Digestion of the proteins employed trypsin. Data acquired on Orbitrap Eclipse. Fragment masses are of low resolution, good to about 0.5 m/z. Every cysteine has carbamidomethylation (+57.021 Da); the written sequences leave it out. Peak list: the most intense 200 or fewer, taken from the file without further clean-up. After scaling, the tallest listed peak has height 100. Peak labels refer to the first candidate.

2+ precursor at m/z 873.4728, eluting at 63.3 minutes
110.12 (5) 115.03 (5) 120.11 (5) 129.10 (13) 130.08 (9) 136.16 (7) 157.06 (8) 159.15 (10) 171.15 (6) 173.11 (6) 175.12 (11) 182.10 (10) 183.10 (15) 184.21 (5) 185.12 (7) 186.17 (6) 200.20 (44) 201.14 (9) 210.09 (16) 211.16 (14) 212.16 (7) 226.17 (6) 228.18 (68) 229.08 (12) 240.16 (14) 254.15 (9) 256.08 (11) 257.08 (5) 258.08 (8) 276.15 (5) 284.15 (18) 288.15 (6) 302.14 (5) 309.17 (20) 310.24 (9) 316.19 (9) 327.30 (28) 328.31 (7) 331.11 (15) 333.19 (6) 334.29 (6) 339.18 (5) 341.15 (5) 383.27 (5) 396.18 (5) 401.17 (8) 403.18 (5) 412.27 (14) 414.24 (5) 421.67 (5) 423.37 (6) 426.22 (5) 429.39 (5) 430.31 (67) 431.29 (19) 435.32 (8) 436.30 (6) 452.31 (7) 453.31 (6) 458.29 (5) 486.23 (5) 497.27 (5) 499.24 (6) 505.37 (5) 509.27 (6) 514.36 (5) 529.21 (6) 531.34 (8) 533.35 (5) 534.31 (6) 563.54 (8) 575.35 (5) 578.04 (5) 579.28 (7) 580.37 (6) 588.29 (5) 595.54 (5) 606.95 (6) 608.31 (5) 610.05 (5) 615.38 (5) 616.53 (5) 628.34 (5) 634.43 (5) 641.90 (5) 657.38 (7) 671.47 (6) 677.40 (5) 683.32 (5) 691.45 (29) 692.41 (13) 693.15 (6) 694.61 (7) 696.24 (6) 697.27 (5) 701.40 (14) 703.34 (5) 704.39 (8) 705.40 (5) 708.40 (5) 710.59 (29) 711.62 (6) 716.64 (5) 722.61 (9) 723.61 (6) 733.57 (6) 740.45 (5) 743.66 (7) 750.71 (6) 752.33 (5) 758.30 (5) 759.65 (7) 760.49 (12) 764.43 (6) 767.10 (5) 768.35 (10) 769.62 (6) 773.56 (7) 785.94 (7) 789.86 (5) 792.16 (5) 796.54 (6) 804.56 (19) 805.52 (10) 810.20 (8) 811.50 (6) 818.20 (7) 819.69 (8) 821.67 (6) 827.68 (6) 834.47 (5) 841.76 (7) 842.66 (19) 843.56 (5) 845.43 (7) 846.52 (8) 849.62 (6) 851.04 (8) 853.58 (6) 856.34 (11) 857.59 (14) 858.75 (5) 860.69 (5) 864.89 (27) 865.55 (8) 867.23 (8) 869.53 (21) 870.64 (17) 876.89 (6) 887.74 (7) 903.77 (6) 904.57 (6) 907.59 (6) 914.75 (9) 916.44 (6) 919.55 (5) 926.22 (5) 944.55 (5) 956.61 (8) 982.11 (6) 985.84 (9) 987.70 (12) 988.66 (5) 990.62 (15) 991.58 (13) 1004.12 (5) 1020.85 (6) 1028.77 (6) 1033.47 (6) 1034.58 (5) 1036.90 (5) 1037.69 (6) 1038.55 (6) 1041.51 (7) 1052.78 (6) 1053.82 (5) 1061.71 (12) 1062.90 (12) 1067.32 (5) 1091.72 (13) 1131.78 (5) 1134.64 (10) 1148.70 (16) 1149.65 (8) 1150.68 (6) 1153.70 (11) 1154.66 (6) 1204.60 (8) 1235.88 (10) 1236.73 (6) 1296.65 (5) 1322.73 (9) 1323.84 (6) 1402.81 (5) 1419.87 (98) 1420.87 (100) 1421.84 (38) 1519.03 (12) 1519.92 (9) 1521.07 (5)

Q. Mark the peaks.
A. 175.12 is y1, 333.19 is y3, 533.35 is y5, 634.43 is y6, 691.45 is y7, 804.56 is y8, 990.62 is y10, 1061.71 is y11, 1148.70 is y12, 1322.73 is y14, 1419.87 is y15, 710.59 is y15²⁺, 228.18 is b2, 327.30 is b3, 316.19 is y3-NH3, 1402.81 is y15-NH3, 210.09 is b2-H2O, 309.17 is b3-H2O, 1037.69 is b11-H2O, 200.20 is a2, 657.38 is a7, 692.41 is y7 iso1, 805.52 is y8 iso1, 1149.65 is y12 iso1, 1323.84 is y14 iso1, 1420.87 is y15 iso1

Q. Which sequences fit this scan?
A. QVVPSSSASVLGTSLTGR (prob. 99%)

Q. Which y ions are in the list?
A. y1, y3, y5, y6, y7, y8, y10, y11, y12, y14 and y15.